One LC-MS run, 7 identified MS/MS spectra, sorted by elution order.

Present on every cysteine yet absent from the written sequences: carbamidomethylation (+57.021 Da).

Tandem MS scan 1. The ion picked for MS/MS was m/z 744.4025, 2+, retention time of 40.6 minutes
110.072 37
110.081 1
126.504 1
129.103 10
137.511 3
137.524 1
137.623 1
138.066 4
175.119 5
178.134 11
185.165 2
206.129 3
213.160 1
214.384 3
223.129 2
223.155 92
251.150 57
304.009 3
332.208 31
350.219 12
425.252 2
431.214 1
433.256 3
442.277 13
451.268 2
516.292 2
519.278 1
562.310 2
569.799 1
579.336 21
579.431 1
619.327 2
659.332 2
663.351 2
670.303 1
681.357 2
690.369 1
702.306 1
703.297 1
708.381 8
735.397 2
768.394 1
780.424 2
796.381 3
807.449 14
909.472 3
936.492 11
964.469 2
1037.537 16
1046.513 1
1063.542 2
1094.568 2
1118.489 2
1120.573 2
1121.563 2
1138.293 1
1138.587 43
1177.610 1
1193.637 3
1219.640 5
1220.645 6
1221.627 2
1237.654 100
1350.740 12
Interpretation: HIVTTEVEHPAVR
Conf.: firm
Not ruled out: n/a
Theoretical neutral mass: 1486.7892 Da | Mass error: +0.8 ppm | Cleavages seen: 10 of 12 | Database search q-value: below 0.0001
Assigned peaks: 175.119: y1+, 442.277: y4+, 579.336: y5+, 708.381: y6+, 807.449: y7+, 936.492: y8+, 1037.537: y9+, 519.278: y9++, 1138.587: y10+, 569.799: y10++, 1237.654: y11+, 619.327: y11++, 1350.740: y12+, 251.150: b2+, 350.219: b3+, 451.268: b4+, 681.357: b6+, 780.424: b7+, 909.472: b8+, 425.252: y4-NH3+, 562.310: y5-NH3+, 690.369: y6-H2O+, 1120.573: y10-H2O+, 1121.563: y10-NH3+, 1219.640: y11-H2O+, 332.208: b3-H2O+, 433.256: b4-H2O+, 663.351: b6-H2O+, 223.155: a2+, 735.397: parent-H2O++, 185.165: int(IV-CO), 213.160: int(IV), 431.214: int(VTTE), 110.072: Imm-H, 1220.645: y11-H2O+ isotope

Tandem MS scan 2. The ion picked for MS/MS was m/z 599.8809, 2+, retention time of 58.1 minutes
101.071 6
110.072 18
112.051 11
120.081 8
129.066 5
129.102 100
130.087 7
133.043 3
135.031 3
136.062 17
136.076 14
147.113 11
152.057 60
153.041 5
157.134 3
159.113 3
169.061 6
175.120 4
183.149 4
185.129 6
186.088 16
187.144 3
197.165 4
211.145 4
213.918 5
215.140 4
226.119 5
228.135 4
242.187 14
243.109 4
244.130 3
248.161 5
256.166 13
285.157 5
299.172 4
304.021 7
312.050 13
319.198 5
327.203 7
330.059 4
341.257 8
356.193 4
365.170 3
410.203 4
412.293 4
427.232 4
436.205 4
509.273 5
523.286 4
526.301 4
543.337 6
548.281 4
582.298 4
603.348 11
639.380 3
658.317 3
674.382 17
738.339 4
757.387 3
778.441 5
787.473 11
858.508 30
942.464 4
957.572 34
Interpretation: IKVALAGNIATK
Conf.: firm
Not ruled out: n/a
Theoretical neutral mass: 1197.7445 Da | Mass error: +2.3 ppm | Cleavages seen: 9 of 11 | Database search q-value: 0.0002
Assigned peaks: 147.113: y1+, 248.161: y2+, 319.198: y3+, 603.348: y6+, 674.382: y7+, 787.473: y8+, 858.508: y9+, 957.572: y10+, 543.337: y11++, 242.187: b2+, 341.257: b3+, 412.293: b4+, 129.102: y1-H2O+, 130.087: y1-NH3+, 243.109: int(AGN), 256.166: int(ALA), 285.157: int(GNI), 299.172: int(NIA), 356.193: int(LAGN)

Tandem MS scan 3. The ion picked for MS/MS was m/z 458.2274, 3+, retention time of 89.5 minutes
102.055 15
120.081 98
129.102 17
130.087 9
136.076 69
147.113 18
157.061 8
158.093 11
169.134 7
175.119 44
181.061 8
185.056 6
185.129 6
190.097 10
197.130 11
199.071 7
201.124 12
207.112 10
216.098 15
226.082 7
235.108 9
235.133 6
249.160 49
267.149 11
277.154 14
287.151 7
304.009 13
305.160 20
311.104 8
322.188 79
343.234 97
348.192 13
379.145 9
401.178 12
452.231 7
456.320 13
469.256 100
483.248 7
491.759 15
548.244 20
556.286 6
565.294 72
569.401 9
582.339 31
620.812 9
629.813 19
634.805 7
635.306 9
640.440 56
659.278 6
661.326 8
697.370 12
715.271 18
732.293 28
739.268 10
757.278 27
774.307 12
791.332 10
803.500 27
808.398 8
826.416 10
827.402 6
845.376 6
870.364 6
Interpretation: NEFREDLFFR
Conf.: firm
Not ruled out: n/a
Theoretical neutral mass: 1371.6571 Da | Mass error: +2.3 ppm | Cleavages seen: 9 of 9 | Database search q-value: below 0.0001
Assigned peaks: 175.119: y1+, 322.188: y2+, 469.256: y3+, 235.133: y3++, 582.339: y4+, 697.370: y5+, 826.416: y6+, 491.759: y7++, 565.294: y8++, 629.813: y9++, 791.332: b6+, 158.093: y1-NH3+, 305.160: y2-NH3+, 808.398: y6-H2O+, 483.248: y7-NH3++, 556.286: y8-H2O++, 620.812: y9-H2O++, 226.082: b2-H2O+, 659.278: b5-NH3+, 774.307: b6-NH3+, 216.098: a2+, 401.178: int(RED), 548.244: int(FRED), 102.055: Imm-E, 120.081: Imm-F
Likely also present: IYALLPVK, 2+, precursor 458.80. Ions: 147.113: y1+, 277.154: b2+, 343.234: y3+, 348.192: b3+, 456.320: y4+, 569.401: y5+, 640.440: y6+, 803.500: y7+

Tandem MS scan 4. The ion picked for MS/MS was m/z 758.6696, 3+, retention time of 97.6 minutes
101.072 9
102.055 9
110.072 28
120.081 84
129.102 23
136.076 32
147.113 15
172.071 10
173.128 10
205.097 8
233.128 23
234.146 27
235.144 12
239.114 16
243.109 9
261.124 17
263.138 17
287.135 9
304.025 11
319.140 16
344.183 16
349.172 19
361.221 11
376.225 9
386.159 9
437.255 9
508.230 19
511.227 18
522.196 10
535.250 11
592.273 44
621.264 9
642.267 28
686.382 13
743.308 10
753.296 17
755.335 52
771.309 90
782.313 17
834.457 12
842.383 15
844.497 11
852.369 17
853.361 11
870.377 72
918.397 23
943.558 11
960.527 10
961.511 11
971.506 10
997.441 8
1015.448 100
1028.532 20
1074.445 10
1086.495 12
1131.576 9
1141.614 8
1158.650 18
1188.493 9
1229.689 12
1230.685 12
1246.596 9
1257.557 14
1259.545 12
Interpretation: HTGTGGMEVFGNAPYYGWDSK
Conf.: firm
Not ruled out: n/a
Theoretical neutral mass: 2272.9848 Da | Mass error: +1.0 ppm | Cleavages seen: 15 of 20 | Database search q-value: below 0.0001
Assigned peaks: 147.113: y1+, 234.146: y2+, 349.172: y3+, 535.250: y4+, 592.273: y5+, 755.335: y6+, 918.397: y7+, 1015.448: y8+, 508.230: y8++, 1086.495: y9+, 1257.557: y11+, 239.114: b2+, 511.227: b6+, 642.267: b7+, 771.309: b8+, 386.159: b8++, 870.377: b9+, 1259.545: b13+, 129.102: y1-H2O+, 997.441: y8-H2O+, 753.296: b8-H2O+, 852.369: b9-H2O+, 842.383: a9+, 172.071: int(GN), 205.097: int(FG), 233.128: int(PY-CO), 243.109: int(GNA), 261.124: int(PY), 319.140: int(FGN), 522.196: int(YGWD), 782.313: int(PYYGWD), 102.055: Imm-E, 110.072: Imm-H, 120.081: Imm-F, 136.076: Imm-Y

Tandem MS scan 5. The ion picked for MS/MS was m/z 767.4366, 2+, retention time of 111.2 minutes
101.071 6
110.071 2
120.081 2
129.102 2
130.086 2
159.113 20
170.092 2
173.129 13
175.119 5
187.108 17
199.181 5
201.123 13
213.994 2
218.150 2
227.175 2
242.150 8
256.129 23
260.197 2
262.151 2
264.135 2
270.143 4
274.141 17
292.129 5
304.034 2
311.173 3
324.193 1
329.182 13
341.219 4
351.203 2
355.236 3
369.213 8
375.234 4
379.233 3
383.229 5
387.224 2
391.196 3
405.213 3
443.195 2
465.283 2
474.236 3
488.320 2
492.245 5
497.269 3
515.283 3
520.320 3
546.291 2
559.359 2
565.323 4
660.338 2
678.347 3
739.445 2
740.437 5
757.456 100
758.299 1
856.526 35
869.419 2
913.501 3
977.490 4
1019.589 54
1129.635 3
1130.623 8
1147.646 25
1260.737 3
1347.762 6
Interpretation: SVSLQYVPTAILSR
Conf.: firm
Not ruled out: n/a
Theoretical neutral mass: 1532.8562 Da | Mass error: +1.6 ppm | Cleavages seen: 11 of 13 | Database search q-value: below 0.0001
Assigned peaks: 175.119: y1+, 262.151: y2+, 375.234: y3+, 488.320: y4+, 559.359: y5+, 757.456: y7+, 379.233: y7++, 856.526: y8+, 1019.589: y9+, 1147.646: y10+, 1260.737: y11+, 1347.762: y12+, 187.108: b2+, 274.141: b3+, 387.224: b4+, 515.283: b5+, 678.347: b6+, 739.445: y7-H2O+, 740.437: y7-NH3+, 1129.635: y10-H2O+, 1130.623: y10-NH3+, 565.323: y10-H2O++, 256.129: b3-H2O+, 369.213: b4-H2O+, 497.269: b5-H2O+, 660.338: b6-H2O+, 159.113: a2+, 173.129: int(SL-CO), 199.181: int(IL-CO), 201.123: int(SL), 227.175: int(IL), 242.150: int(LQ), 264.135: int(QY-CO), 270.143: int(PTA), 292.129: int(QY), 311.173: int(SLQ-H2O), 329.182: int(SLQ), 383.229: int(PTAI), 391.196: int(QYV), 405.213: int(LQY), 492.245: int(SLQY), 101.071: Imm-Q

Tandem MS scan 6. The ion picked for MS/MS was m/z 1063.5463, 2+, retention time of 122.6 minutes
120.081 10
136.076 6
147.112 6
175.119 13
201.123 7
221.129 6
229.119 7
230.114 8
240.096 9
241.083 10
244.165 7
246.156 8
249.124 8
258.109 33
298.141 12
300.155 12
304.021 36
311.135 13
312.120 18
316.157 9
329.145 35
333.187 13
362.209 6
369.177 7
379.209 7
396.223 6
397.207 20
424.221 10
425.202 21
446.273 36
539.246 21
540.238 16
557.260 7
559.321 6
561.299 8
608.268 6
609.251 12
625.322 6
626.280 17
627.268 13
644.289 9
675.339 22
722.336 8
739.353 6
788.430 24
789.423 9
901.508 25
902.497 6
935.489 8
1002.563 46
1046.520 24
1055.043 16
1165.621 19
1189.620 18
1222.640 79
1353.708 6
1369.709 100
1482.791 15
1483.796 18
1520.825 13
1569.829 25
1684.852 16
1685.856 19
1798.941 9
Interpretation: QEALDSIFGYTIINDISAR
Conf.: firm
Not ruled out: n/a
Theoretical neutral mass: 2125.0691 Da | Mass error: +4.2 ppm | Cleavages seen: 17 of 18 | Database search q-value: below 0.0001
Assigned peaks: 175.119: y1+, 246.156: y2+, 333.187: y3+, 446.273: y4+, 561.299: y5+, 675.339: y6+, 788.430: y7+, 901.508: y8+, 1002.563: y9+, 1165.621: y10+, 1222.640: y11+, 1369.709: y12+, 1482.791: y13+, 1569.829: y14+, 1684.852: y15+, 258.109: b2+, 329.145: b3+, 557.260: b5+, 644.289: b6+, 316.157: y3-NH3+, 240.096: b2-H2O+, 241.083: b2-NH3+, 311.135: b3-H2O+, 312.120: b3-NH3+, 424.221: b4-H2O+, 425.202: b4-NH3+, 539.246: b5-H2O+, 626.280: b6-H2O+, 627.268: b6-NH3+, 739.353: b7-H2O+, 230.114: a2+, 201.123: int(SI), 229.119: int(LD), 300.155: int(ALD), 120.081: Imm-F, 136.076: Imm-Y, 1483.796: y13+ isotope, 1685.856: y15+ isotope

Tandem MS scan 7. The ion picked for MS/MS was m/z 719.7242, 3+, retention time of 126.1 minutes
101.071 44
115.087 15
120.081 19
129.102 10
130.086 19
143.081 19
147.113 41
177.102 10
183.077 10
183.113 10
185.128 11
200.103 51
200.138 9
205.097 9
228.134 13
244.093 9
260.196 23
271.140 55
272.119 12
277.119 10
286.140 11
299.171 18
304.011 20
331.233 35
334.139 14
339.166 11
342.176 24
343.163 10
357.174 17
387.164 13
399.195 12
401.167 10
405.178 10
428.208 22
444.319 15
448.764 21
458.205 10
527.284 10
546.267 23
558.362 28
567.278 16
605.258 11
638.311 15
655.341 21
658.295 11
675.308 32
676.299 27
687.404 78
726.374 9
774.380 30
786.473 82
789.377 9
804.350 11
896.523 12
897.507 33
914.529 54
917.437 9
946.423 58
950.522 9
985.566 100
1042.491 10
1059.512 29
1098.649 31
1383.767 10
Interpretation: AAQAGFEVGDIIAQVENIAIK
Conf.: firm
Not ruled out: n/a
Theoretical neutral mass: 2156.1477 Da | Mass error: +1.4 ppm | Cleavages seen: 18 of 20 | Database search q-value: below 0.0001
Assigned peaks: 147.113: y1+, 260.196: y2+, 331.233: y3+, 444.319: y4+, 558.362: y5+, 687.404: y6+, 786.473: y7+, 914.529: y8+, 985.566: y9+, 1098.649: y10+, 1383.767: y13+, 143.081: b2+, 271.140: b3+, 342.176: b4+, 399.195: b5+, 546.267: b6+, 675.308: b7+, 774.380: b8+, 946.423: b10+, 1059.512: b11+, 129.102: y1-H2O+, 130.086: y1-NH3+, 896.523: y8-H2O+, 897.507: y8-NH3+, 448.764: y8-H2O++, 1042.491: b11-NH3+, 115.087: a2+, 177.102: int(GF-CO), 185.128: int(IA), 200.103: int(AQ), 200.138: int(QV-CO), 205.097: int(GF), 228.134: int(QV), 244.093: int(EN), 277.119: int(FE), 286.140: int(EVG), 299.171: int(AQV), 334.139: int(GFE), 339.166: int(QVE-H2O), 343.163: int(VEN), 357.174: int(QVE), 401.167: int(EVGD), 405.178: int(AGFE), 101.071: Imm-Q, 120.081: Imm-F

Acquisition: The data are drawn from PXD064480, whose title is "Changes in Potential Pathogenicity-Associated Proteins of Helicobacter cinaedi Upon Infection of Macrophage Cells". Sampled organism(s): Helicobacter cinaedi CCUG 18818 = ATCC BAA-847. Proteome of Helicobacter cinaedi strain BAA-847 was profiled under standard culture conditions and after 24 h infection of M1-type macrophages derived from donor blood, to find proteins linked to pathogenicity and foam cell formation. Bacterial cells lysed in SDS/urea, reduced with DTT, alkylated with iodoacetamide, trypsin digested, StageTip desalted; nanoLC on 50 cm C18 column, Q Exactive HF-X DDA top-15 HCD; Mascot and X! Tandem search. Recorded for this sample: strain: ATCC BAA-847. Enzyme used for proteolysis: trypsin.